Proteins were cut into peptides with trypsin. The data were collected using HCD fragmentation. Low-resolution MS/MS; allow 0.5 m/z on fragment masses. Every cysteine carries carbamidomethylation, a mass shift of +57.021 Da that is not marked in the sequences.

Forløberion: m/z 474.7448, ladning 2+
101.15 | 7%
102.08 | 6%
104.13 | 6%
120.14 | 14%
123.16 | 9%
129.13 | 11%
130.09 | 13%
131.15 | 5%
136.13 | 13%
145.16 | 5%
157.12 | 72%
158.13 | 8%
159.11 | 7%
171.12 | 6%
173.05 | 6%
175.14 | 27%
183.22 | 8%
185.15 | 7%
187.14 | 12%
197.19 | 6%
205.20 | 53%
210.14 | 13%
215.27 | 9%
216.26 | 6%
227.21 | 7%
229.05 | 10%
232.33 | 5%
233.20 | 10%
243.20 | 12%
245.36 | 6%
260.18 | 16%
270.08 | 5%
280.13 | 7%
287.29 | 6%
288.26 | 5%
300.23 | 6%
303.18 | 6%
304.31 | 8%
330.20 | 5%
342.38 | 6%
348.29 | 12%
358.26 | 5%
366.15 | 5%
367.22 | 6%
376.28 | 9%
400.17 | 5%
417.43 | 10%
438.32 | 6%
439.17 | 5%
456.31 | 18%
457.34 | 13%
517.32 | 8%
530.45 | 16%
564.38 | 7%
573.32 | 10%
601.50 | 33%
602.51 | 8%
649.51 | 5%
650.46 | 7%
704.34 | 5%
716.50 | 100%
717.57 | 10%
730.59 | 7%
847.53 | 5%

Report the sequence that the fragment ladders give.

With a charge of 2+, the precursor at m/z 474.7448 amounts to 947.475 Da as a neutral molecule.

With water plus a proton (19.018) as the starting point, the y ladder from the C-terminus reads:
y1 175.14: +156.12 = R
y2 304.31: +129.17 = E
y3 417.43: +113.12 = L/I
y4 530.45: +113.02 = L/I
y5 601.50: +71.05 = A
y6 716.50: +115.00 = D
y7 847.53: +131.03 = M
MH+ - last y ion: 100.95 = T

We read the b series from the N-terminus, starting from a proton (1.007):
b2 233.20: +232.19 = a gap that could be M + T
b3 348.29: +115.09 = D

The peptide in the match is TMDALLER, at 947.475 Da by calculation. The mass differences alone cannot distinguish L from I.

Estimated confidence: 0.99
Assignments: 104.13 [imm(M)], 157.12 [y1-H2O], 175.14 [y1], 205.20 [a2], 215.27 [b2-H2O], 233.20 [b2], 287.29 [y2-NH3], 304.31 [y2], 330.20 [b3-H2O], 348.29 [b3], 417.43 [y3], 530.45 [y4], 601.50 [y5], 602.51 [y5 isotope], 716.50 [y6], 717.57 [y6 isotope], 847.53 [y7]